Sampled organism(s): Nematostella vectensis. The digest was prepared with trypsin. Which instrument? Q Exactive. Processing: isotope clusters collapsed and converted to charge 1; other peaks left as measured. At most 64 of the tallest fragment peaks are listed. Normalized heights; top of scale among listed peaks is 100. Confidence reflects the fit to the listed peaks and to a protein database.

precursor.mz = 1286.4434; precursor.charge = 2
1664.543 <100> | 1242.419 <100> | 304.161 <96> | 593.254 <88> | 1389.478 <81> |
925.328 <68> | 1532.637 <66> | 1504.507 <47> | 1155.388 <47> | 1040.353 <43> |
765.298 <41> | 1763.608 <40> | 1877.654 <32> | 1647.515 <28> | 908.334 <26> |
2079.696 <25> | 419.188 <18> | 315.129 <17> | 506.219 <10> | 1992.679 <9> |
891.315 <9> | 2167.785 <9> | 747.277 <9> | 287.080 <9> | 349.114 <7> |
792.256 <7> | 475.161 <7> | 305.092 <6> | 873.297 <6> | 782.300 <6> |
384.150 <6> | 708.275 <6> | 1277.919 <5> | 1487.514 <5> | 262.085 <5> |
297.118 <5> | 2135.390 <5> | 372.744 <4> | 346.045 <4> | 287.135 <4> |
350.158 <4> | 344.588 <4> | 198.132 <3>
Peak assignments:
- 304.161: y2
- 419.188: y3
- 506.219: y4
- 593.254: y5
- 708.275: y6
- 765.298: y7
- 925.328: y8
- 1040.353: y9
- 1155.388: y10
- 1242.419: y11
- 1389.478: y12
- 1504.507: y13
- 1664.543: y14
- 1763.608: y15
- 1877.654: y16
- 1992.679: y17
- 2079.696: y18
- 305.092: b3
- 908.334: b9
- 287.135: y2-17
- 1647.515: y14-17
- 873.297: y15-18^2
- 287.080: b3-18
- 475.161: b5-18
- 891.315: b9-17
- 1277.919: prec-17^2
- 262.085: internal C(+57.02)T
- 349.114: internal SC(+57.02)T
Proposed peptide: GSC(+57.02)TSSDNVC(+57.02)DFSDDC(+57.02)GDSSDER
Probability: 0.99
PTMs: carbamidomethylation on C3, carbamidomethylation on C10 and carbamidomethylation on C16
Monoisotopic mass: 2570.8704 Da
Error: +0.7 ppm
Matched intensity: 86%
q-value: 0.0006
Source protein: MAM and LDL-receptor class A domain-containing protein (NEMVEDRAFT_v1g239043, A7RL31)
Protein positions: 2551-2573
Species: Nematostella vectensis